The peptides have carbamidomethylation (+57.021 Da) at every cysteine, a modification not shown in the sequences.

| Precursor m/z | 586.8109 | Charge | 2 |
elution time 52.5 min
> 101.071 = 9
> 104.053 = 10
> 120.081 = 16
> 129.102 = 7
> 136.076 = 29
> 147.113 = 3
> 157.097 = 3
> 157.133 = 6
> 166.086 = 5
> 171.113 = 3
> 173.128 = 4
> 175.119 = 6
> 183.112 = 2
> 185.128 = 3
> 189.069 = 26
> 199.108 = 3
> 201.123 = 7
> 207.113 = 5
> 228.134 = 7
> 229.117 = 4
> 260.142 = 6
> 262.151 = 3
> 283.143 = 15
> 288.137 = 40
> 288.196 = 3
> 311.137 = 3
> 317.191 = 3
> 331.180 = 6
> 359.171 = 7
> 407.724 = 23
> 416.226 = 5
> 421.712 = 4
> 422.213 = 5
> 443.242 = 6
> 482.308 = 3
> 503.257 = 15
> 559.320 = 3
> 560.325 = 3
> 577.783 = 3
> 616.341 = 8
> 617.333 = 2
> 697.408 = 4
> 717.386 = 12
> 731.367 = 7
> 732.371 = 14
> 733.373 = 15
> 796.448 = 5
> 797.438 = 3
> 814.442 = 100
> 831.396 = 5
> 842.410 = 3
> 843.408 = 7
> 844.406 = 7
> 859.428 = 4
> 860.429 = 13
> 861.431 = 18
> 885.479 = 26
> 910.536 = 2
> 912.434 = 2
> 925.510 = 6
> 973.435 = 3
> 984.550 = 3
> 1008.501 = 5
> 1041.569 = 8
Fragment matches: y1+ (175.119) | y2+ (262.151) | y4+ (416.226) | y5+ (503.257) | y6+ (616.341) | y7+ (717.386) | y8+ (814.442) | y8++ (407.724) | y9+ (885.479) | y9++ (443.242) | y10+ (984.550) | y11+ (1041.569) | b2+ (189.069) | b3+ (288.137) | b4+ (359.171) | a3+ (260.142) | a4+ (331.180) | int(GV-CO) (129.102) | int(GV) (157.097) | int(VA) (171.113) | int(IS-CO) (173.128) | int(IS-H2O) (183.112) | int(PT) (199.108) | int(IS) (201.123) | int(GVA) (228.134) | imm M (104.053)
Peptide call: MGVAPTISGPSR
Probability: 99%
Mass error: +4.5 ppm
Intensity explained: 58%
Stretches of unproven order: G9-P10
Another precursor seems to contribute: YFQGDELAAR (2+), giving b2+ (311.137) | y3+ (317.191) | y5+ (559.320) | y7+ (731.367) | y8+ (859.428)

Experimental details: The proteins underwent trypsin digestion. Data were collected with HCD fragmentation on Orbitrap Exploris 480.